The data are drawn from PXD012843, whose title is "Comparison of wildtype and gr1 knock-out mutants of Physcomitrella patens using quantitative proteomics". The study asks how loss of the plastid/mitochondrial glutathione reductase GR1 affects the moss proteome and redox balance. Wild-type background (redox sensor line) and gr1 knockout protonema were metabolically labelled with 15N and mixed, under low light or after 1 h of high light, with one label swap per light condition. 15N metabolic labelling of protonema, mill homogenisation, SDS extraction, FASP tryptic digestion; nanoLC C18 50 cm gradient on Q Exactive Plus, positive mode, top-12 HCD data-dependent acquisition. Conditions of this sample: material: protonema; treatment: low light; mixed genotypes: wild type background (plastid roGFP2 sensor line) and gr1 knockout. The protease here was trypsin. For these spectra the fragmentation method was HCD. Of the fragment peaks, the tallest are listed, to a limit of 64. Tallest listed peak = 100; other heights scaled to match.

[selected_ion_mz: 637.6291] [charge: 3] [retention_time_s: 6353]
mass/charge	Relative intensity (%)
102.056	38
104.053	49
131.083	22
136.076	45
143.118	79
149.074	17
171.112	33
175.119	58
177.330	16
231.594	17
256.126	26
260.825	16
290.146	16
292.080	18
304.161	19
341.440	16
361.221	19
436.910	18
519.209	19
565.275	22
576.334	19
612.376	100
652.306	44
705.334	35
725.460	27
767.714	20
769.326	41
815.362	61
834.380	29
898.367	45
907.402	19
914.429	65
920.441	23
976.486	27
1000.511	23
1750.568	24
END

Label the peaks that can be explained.
y1+ +R (175.119) | y2+ +D (290.146) | y4+ +QF (565.275) | y6+ +GM[Oxidation] (769.326) | y7+ +E (898.367) | b6+ (652.306) | b7+ +Y (815.362) | b8+ +V (914.429) | y6-CH4SO+ (705.334) | a2+ (131.083) | Imm-E (102.056) | Imm-M (104.053) | Imm-Y (136.076)

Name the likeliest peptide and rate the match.
SAENHLYVVEGM[Oxidation]QFDR
Certainty: 99%

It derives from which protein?
RuBisCO large subunit-binding protein subunit beta, chloroplastic (LOC112293635, A9RLL2), residues 240 to 255.

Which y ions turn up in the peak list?
y1, y2, y4, y6 and y7.

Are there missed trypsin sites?
Missed cleavages: none.

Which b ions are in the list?
b6, b7 and b8.